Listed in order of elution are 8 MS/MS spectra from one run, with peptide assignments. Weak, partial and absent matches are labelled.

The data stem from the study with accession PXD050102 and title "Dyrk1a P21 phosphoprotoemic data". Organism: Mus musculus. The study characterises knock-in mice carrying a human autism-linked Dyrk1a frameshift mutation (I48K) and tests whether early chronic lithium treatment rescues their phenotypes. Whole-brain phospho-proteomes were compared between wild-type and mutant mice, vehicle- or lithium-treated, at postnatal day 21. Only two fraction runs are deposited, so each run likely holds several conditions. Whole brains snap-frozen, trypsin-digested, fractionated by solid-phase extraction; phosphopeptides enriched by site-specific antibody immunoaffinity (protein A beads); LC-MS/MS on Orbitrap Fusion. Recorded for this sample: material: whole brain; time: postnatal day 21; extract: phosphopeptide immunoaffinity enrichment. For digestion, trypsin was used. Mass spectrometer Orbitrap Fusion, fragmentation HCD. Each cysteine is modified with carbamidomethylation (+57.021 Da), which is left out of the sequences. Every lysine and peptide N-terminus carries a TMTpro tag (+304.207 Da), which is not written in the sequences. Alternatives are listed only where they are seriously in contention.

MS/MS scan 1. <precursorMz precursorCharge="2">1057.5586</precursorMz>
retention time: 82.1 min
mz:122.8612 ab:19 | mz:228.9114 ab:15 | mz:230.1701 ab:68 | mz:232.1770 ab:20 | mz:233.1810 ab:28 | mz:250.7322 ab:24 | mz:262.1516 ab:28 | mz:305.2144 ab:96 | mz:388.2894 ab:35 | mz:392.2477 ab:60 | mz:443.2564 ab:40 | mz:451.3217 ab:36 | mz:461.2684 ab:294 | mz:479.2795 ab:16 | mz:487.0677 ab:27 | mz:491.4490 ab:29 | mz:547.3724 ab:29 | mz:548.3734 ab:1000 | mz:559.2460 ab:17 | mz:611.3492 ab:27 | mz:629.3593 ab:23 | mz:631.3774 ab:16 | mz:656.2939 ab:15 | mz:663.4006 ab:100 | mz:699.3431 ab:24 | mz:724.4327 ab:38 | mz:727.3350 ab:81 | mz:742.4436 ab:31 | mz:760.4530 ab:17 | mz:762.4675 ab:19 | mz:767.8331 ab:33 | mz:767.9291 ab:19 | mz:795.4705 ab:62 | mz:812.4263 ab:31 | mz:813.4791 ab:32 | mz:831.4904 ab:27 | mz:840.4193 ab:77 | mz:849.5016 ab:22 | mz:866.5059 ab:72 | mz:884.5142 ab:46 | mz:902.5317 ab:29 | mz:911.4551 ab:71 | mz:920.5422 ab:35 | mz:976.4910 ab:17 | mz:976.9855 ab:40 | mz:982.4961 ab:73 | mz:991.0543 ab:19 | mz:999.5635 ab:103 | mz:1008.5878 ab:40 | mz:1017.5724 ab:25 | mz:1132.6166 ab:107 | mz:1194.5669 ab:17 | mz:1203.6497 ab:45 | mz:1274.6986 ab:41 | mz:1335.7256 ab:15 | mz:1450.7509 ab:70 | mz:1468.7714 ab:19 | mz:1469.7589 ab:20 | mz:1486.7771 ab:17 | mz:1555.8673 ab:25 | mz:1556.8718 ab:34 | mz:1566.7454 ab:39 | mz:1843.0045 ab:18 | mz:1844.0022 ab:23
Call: SS(+79.97)PALAAPDASVDPK
P(correct): 0.99
Formula: C77[13C]14H151N18[15N]4O32P | Explained intensity: 71% | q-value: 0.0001
Marked peaks:
305.2144 whole tag
392.2477 b_1
451.3217 y_1
461.2684 b_2-H3PO4
548.3734 y_2
559.2460 b_2
629.3593 b_4-H3PO4
656.2939 b_3
663.4006 y_3
699.3431 a_4
727.3350 b_4
742.4436 b_5-H3PO4
762.4675 y_4
812.4263 a_5
813.4791 b_6-H3PO4
831.4904 y_5-H2O
840.4193 b_5
849.5016 y_5
884.5142 b_7-H3PO4
902.5317 y_6-H2O
911.4551 b_6
920.5422 y_6
982.4961 b_7
1132.6166 y_8
1194.5669 b_9
1203.6497 y_9
1274.6986 y_10
1468.7714 b_13-H3PO4
1555.8673 y_13
1556.8718 y_13 13C
1566.7454 b_13

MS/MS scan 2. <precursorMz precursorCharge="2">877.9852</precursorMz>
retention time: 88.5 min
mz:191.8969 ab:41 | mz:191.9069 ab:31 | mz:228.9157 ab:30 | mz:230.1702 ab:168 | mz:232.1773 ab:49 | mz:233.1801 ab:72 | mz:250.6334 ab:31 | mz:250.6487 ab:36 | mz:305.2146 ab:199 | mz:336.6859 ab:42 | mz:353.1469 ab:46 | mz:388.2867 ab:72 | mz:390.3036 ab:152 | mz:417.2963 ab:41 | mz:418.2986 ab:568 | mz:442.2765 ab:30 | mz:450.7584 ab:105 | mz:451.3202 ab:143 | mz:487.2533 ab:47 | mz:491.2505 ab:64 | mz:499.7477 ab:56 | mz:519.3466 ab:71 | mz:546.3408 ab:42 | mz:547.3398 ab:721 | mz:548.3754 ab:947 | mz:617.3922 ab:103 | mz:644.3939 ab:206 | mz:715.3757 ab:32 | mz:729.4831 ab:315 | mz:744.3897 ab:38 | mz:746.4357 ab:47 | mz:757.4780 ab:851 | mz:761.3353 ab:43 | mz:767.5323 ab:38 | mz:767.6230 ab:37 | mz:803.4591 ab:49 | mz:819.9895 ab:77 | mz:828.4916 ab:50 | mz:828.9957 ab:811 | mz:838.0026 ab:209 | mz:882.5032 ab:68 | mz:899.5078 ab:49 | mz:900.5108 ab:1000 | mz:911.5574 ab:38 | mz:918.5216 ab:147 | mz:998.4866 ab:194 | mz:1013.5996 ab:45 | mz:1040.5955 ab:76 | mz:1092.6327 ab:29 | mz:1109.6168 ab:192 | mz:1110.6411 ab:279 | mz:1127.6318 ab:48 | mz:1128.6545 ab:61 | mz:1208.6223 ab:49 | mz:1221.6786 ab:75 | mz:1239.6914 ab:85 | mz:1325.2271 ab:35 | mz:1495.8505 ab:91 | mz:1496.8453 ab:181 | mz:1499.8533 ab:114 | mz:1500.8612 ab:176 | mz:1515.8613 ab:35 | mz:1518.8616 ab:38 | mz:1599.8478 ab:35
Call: IEPIPGES(+79.97)PK
P(correct): 0.99
Formula: C64[13C]14H130N13[15N]4O25P | Explained intensity: 74% | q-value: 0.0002
Marked peaks:
305.2146 whole tag
390.3036 a_1
418.2986 b_1
450.7584 y_6-H3PO4²⁺
451.3202 y_1
499.7477 y_6²⁺
519.3466 a_2
547.3398 b_2
548.3754 y_2
617.3922 y_3-H3PO4
644.3939 b_3
715.3757 y_3
729.4831 a_4
746.4357 y_4-H3PO4
757.4780 b_4
803.4591 y_5-H3PO4
828.9957 prec-H3PO4²⁺
900.5108 y_6-H3PO4
911.5574 b_6
998.4866 y_6
1013.5996 y_7-H3PO4
1040.5955 b_7
1109.6168 b_8-H3PO4
1110.6411 y_8-H3PO4
1208.6223 y_8
1239.6914 y_9-H3PO4

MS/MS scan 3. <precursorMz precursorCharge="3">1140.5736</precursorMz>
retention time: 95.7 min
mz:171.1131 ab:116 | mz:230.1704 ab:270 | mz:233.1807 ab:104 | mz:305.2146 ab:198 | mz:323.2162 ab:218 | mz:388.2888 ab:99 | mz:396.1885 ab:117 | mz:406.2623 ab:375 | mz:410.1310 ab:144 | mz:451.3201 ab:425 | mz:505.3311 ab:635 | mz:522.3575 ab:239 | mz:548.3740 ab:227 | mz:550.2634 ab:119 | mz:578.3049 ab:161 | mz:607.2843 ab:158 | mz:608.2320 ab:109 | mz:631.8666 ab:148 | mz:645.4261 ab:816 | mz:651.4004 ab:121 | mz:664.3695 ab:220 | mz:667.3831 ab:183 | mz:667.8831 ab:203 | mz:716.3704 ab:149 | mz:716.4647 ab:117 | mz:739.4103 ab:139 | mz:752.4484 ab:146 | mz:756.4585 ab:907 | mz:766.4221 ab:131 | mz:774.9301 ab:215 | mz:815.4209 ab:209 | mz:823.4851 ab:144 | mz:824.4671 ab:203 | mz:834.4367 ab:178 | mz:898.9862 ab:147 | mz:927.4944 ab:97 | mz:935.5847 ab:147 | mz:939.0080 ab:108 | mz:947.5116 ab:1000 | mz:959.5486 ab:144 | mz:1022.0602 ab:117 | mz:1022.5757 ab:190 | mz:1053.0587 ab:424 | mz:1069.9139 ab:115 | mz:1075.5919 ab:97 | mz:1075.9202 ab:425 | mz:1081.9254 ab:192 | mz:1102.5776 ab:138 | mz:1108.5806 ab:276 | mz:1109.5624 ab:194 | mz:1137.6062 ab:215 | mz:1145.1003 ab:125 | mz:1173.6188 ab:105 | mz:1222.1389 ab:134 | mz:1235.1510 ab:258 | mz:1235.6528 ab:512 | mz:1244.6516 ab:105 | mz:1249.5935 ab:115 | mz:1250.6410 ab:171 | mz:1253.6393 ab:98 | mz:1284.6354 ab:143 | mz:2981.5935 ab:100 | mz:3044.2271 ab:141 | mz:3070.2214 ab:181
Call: TVPAT(+79.97)PPRTGS(+79.97)PLTVATGNDQAATEAK
P(correct): 0.80
Marked peaks:
305.2146 whole tag
406.2623 b_1
451.3201 y_1
505.3311 b_2
522.3575 y_2
651.4004 y_3
716.3704 b_11-H3PO4²⁺
752.4484 y_4
756.4585 b_5-H3PO4
823.4851 y_5
1022.5757 y_7
1137.6062 y_8

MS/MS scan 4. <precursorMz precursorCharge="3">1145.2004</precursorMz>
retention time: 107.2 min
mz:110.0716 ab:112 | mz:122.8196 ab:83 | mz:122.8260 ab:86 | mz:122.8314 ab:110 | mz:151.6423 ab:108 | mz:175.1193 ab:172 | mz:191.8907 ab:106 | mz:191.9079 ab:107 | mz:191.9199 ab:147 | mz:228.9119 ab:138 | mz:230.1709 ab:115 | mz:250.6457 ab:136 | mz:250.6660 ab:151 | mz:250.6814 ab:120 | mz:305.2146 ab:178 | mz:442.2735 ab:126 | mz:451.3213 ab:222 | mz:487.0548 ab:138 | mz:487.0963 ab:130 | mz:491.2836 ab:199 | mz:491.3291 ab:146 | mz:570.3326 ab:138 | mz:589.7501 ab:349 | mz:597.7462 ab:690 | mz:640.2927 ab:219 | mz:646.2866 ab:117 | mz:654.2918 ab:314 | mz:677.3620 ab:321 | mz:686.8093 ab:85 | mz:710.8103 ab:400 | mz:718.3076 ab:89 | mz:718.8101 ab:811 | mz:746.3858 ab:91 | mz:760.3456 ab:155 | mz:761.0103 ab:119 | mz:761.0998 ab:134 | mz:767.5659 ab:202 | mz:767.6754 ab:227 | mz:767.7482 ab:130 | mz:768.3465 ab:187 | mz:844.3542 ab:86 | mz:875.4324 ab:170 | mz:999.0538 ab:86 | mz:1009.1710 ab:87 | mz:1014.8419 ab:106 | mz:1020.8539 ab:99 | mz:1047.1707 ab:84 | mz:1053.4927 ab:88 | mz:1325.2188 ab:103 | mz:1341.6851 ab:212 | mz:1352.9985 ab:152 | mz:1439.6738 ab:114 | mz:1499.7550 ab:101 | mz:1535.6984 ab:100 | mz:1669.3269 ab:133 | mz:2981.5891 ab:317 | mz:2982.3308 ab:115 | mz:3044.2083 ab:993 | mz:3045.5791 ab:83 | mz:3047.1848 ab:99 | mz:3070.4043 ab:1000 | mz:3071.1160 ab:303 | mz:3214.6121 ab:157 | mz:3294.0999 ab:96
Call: HQM(+15.99)SCDDIEVLSTGTPLQQES(+79.97)PELYR
P(correct): 0.90
Formula: C135[13C]7H227N36[15N]2O54PS2 | Explained intensity: 30% | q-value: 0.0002
Marked peaks:
110.0716 immonium H
175.1193 y_1
305.2146 whole tag
442.2735 b_1
570.3326 b_2
597.7462 b_7²⁺
654.2918 b_8²⁺
677.3620 y_5
718.8101 b_9²⁺
746.3858 y_6-H3PO4
768.3465 b_10²⁺
844.3542 y_6
875.4324 y_7-H3PO4
1341.6851 y_11-H3PO4
1499.7550 y_13-H3PO4

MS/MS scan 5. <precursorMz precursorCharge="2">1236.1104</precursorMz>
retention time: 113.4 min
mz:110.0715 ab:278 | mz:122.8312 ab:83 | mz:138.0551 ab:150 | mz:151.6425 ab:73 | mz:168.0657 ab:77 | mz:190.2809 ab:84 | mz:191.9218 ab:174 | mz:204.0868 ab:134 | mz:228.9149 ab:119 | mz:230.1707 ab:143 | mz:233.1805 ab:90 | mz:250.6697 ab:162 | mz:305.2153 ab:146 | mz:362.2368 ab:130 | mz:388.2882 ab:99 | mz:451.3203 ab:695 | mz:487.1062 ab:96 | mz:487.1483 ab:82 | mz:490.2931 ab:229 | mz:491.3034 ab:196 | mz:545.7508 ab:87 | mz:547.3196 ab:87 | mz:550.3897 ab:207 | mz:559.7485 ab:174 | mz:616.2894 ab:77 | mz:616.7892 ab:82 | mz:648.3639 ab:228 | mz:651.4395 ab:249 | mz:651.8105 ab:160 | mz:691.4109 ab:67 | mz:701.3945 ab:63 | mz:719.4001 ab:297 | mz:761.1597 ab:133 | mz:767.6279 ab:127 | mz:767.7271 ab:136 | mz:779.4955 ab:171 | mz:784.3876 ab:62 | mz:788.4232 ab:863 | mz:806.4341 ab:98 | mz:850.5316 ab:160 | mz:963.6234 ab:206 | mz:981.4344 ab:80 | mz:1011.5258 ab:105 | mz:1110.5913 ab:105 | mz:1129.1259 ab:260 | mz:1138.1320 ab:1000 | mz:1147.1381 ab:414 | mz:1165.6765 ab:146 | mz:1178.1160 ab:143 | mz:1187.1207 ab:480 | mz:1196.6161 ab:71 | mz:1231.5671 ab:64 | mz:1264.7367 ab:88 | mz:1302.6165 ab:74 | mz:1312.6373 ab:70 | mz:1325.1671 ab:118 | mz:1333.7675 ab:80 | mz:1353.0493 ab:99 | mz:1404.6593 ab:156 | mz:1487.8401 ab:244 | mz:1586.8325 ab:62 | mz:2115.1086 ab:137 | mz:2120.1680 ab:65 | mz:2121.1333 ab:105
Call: GQGTAS(+79.97)PGS(+79.97)VSDLAQTVK
P(correct): 0.99
Formula: C86[13C]14H171N23[15N]4O40P2 | Explained intensity: 43% | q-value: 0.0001
Marked peaks:
305.2153 whole tag
362.2368 b_1
451.3203 y_1
490.2931 b_2
547.3196 b_3
550.3897 y_2
648.3639 b_4
651.4395 y_3
691.4109 a_5
701.3945 b_5-H2O
719.4001 b_5
779.4955 y_4
788.4232 b_6-H3PO4
850.5316 y_5
963.6234 y_6
1165.6765 y_8
1187.1207 prec-H3PO4²⁺
1264.7367 y_9
1333.7675 y_10-H3PO4
1487.8401 y_12-H3PO4

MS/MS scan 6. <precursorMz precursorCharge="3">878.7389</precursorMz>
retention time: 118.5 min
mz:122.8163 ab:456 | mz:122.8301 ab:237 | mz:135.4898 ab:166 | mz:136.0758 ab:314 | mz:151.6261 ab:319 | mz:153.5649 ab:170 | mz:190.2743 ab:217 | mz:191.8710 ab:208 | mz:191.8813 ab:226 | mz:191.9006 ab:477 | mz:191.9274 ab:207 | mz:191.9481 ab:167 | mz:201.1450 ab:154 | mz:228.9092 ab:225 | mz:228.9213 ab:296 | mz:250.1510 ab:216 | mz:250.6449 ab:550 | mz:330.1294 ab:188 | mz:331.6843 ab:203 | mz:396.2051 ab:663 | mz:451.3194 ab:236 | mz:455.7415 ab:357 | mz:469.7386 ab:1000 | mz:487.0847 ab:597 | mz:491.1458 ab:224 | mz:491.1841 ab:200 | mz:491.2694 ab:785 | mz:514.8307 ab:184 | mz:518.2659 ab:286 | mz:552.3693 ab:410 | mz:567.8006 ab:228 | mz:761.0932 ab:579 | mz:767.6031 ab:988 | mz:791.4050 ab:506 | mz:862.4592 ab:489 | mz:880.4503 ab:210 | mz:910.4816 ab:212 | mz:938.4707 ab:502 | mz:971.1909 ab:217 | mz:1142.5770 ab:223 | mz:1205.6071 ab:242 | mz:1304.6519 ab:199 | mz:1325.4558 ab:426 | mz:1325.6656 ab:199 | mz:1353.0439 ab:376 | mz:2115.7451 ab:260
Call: GHYEFPVVDDLS(+79.97)S(+79.97)GDTK
P(correct): 0.98
Formula: C98[13C]14H172N22[15N]4O42P2 | Explained intensity: 31% | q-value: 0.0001
Marked peaks:
136.0758 immonium Y
250.1510 b_2²⁺
330.1294 int. VDD
331.6843 b_3²⁺
396.2051 b_4²⁺
451.3194 y_1
469.7386 b_5²⁺
518.2659 b_6²⁺
552.3693 y_2
567.8006 b_7²⁺
791.4050 b_4
910.4816 a_5
938.4707 b_5

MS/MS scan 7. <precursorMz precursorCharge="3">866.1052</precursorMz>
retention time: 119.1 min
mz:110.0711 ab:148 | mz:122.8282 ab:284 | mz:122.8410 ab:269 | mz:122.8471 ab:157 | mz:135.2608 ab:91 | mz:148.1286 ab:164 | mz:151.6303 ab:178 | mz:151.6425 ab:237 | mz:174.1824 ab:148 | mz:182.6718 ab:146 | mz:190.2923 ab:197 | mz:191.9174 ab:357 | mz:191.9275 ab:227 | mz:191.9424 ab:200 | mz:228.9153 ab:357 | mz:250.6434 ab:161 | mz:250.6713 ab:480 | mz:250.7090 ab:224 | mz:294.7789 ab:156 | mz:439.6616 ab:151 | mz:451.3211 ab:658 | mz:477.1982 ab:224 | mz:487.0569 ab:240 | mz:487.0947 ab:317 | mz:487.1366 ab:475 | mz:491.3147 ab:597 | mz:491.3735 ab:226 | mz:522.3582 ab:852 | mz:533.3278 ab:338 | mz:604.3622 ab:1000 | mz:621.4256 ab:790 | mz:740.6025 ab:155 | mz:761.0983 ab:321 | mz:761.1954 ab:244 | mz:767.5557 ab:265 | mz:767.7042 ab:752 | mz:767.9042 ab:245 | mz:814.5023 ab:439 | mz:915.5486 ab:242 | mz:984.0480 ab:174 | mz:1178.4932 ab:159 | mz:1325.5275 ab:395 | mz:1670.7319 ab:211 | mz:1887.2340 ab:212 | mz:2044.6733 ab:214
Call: EVAPLTNFS(+79.97)DSDDTVVAK
P(correct): 0.35
Also possible: EVAPLTNFSDS(+79.97)DDTVVAK (prob. 0.35); EVAPLTNFSDSDDT(+79.97)VVAK (prob. 0.15)
The site of the modification is ambiguous.
Marked peaks (top candidate):
451.3211 y_1
522.3582 y_2
533.3278 b_2
604.3622 b_3
621.4256 y_3
814.5023 b_5
915.5486 b_6

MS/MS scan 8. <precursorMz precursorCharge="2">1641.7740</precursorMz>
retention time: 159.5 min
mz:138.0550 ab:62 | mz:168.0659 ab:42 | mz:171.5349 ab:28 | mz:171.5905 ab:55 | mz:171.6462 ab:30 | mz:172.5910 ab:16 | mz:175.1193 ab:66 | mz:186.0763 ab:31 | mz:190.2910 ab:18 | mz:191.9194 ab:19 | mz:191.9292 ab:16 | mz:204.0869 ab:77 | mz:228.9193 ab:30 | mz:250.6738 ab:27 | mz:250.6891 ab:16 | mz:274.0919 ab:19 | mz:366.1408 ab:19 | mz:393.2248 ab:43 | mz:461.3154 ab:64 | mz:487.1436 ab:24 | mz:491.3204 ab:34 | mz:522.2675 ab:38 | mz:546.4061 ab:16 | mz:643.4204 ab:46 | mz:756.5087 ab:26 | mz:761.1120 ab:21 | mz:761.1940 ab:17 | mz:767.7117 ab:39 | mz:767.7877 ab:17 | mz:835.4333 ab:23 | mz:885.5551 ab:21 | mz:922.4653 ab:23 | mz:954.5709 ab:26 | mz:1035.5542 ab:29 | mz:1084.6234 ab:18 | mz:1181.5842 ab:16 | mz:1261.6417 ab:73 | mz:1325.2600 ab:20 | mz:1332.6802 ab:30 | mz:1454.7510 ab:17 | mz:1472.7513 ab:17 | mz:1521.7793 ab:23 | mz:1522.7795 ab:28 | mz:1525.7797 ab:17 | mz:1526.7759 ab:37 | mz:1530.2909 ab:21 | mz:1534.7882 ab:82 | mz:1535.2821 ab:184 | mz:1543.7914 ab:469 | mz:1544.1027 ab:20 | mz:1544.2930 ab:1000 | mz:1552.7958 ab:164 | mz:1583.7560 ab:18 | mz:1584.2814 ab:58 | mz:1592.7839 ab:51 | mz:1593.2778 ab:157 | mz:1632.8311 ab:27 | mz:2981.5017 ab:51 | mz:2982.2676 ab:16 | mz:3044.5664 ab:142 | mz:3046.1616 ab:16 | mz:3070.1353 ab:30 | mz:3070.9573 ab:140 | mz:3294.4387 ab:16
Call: RLS(+79.97)LES(+79.97)EGANEGATAAPELSALEEAFR
P(correct): 0.75
Also possible: RLS(+79.97)LESEGANEGAT(+79.97)AAPELSALEEAFR (prob. 0.15)
The site of the modification is ambiguous.
Marked peaks (top candidate):
175.1193 y_1
393.2248 y_3
461.3154 b_1
522.2675 y_4
546.4061 a_2
643.4204 b_3-H3PO4
756.5087 b_4-H3PO4
835.4333 y_7
885.5551 b_5-H3PO4
922.4653 y_8
1035.5542 y_9
1181.5842 b_7-H3PO4
1261.6417 y_11
1332.6802 y_12
1592.7839 prec-H3PO4²⁺
1593.2778 prec-H3PO4²⁺ 13C
1632.8311 y_16